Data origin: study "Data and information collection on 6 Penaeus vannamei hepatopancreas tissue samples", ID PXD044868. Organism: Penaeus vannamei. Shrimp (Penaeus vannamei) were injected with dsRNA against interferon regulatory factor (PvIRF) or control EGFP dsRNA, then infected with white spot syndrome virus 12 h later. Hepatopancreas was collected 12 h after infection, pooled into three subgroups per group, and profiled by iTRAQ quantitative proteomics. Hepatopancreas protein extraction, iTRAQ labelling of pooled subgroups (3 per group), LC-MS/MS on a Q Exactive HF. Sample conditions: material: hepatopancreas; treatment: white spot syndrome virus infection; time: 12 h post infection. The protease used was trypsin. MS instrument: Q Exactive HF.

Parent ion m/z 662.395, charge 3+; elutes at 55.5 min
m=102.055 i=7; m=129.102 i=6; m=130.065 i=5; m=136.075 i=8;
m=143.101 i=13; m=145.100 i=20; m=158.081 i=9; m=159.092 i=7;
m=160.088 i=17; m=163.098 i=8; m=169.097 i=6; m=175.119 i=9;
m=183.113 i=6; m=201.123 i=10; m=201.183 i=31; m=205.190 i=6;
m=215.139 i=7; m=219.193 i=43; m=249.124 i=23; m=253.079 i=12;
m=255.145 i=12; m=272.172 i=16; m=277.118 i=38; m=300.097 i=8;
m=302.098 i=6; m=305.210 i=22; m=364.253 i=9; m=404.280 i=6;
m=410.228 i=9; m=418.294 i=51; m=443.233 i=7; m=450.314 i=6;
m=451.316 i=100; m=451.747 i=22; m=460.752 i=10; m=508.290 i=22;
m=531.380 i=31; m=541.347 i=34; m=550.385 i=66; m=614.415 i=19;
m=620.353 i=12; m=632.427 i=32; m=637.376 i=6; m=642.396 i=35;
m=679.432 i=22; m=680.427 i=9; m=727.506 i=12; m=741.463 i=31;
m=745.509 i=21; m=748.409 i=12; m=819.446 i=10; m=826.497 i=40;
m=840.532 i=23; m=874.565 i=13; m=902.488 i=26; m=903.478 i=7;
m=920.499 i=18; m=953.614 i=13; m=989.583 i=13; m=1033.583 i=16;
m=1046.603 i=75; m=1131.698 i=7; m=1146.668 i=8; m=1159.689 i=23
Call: [+304.2054]-ILTIEDGIFEVK[+304.2054]
Chance of being right: 99%
PTMs: an iTRAQ 8-plex tag on the N-terminus and an iTRAQ 8-plex tag on K12
Elemental formula: C78[13C]14H153N19[15N]2O26
Explained intensity: 51%
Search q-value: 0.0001
Precursor neutral mass: 1984.163 Da
Termini: one end was not made by the enzyme
Order not fixed by the main ion series: none
Annotated peaks:
451.316,y1
550.385,y2
679.432,y3
826.497,y4
418.294,b1
531.380,b2
632.427,b3
745.509,b4
874.565,b5
989.583,b6
1046.603,b7
1159.689,b8
614.415,b3-H2O
727.506,b4-H2O
1131.698,a8
215.139,int. LT
249.124,int. FE-CO
277.118,int. FE
302.098,int. EDG
102.055,E immonium
305.210,whole tag